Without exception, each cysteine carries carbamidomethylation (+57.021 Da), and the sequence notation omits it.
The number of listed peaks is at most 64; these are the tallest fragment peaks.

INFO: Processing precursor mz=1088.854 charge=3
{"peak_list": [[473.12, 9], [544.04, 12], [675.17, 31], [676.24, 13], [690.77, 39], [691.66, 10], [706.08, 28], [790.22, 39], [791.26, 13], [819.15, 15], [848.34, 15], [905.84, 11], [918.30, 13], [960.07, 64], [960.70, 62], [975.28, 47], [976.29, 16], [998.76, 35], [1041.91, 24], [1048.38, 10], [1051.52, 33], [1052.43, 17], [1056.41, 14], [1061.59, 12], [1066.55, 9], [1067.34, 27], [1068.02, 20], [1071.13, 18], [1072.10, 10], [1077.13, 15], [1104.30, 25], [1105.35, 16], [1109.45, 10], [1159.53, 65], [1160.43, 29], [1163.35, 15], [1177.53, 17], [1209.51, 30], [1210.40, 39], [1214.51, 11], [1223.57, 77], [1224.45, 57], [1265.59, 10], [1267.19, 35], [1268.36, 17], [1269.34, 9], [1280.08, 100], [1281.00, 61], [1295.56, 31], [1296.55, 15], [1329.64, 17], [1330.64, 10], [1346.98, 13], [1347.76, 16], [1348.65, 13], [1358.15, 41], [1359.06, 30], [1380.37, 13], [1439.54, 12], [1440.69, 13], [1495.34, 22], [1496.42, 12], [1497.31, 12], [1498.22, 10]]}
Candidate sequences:
1. AAEDYGVIKTDMFQTVDLYEGKDMAAVQR (very strong, 99%)
Mods: none | Monoisotopic mass: 3263.5479 Da | Intensity explained: 53% | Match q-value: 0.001 | Protein: Transgelin (Tagln, P37804) | Precursor neutral mass: 3263.540 Da | Residues the ladder does not order: A1-E3, M12-Q14, T15-D17, L18-Y19, A26-R29
Interpreted peaks:
mz,ion
473.12,y_4
544.04,y_5
675.17,y_6
676.24,y_6 M+1
690.77,y_12^2+
706.08,b_7
790.22,y_7
791.26,y_7 M+1
819.15,b_8
848.34,y_15^2+
905.84,y_24^3+
918.30,y_8
960.07,y_25^3+
975.28,y_9
976.29,y_9 M+1
1048.38,b_10
1051.52,y_18^2+
1104.30,y_10
1105.35,y_10 M+1
1159.53,y_20^2+
1163.35,b_11
1214.51,y_21-18^2+
1223.57,y_21^2+
1280.08,y_22^2+
1295.56,b_23^2+
1329.64,y_23^2+
1358.15,y_24^2+
1380.37,y_12
1439.54,y_25^2+
1497.31,y_26^2+

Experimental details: Taxon: Mus musculus. Experimental condition: strain: CD-1; material: seminal vesicle; health: orchidectomized; treatment: vehicle (corn oil); time: 5 days daily injection, 24 h after last dose. Protease for the digest: trypsin. Note that the instrument was LTQ Orbitrap Velos. Expect fragment mass errors of up to 0.5 m/z.